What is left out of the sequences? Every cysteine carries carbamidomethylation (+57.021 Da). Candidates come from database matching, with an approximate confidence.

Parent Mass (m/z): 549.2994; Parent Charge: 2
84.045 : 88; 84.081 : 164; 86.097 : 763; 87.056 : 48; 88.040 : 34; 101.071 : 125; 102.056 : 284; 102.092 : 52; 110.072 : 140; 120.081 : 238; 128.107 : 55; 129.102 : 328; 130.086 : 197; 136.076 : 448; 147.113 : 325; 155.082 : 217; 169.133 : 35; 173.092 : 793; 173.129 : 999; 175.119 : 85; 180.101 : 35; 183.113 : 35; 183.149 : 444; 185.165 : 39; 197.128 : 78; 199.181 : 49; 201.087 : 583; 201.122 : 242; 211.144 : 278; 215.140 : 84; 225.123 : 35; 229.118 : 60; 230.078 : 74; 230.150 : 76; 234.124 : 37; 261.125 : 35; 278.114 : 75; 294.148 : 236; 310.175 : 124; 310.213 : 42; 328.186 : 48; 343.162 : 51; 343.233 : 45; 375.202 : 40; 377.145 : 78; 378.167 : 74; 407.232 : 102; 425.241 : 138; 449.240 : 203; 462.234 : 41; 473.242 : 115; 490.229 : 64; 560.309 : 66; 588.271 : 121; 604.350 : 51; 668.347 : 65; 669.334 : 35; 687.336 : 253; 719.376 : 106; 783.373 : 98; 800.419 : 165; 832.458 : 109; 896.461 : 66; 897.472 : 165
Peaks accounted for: y1 +K = 147.113; y2 +Y = 310.175; y3 +Y = 473.242; y4 +D = 588.271; y5 +V = 687.336; y6 +L = 800.419; y7 +P = 897.472; y7^2 = 449.240; b2 +TV = 201.122; y1-H2O = 129.102; y1-NH3 = 130.086; b2-H2O = 183.113; a2 = 173.129; internal-VP-CO = 169.133; internal-PL-CO = 183.149; internal-VP = 197.128; internal-PL = 211.144; internal-VPL = 310.213; internal-LVD = 328.186; internal-VDY = 378.167; internal-PLVD = 425.241; immonium K-NH3 = 84.081; immonium L/I = 86.097; immonium D = 88.040; immonium Y = 136.076
Candidates, best first:
* TVPLVDYYK (prob. 0.99)
Modifications: none | Calculated monoisotopic mass: 1096.5805 Da | Precursor mass error: +3.4 ppm | Matched intensity: 56% | Bonds covered: 7 of 8 | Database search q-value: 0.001 | Protein: Adenylate kinase (let-754, P34346) | Observed mass: 1096.584 Da | Peptide ends: one end was not made by the enzyme | Order not fixed by the main ion series: T1-V2

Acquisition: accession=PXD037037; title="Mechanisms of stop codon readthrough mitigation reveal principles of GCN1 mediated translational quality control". Species listed for the study: Caenorhabditis elegans and Homo sapiens. The digestion used trypsin. Which instrument and fragmentation? Q Exactive HF and HCD.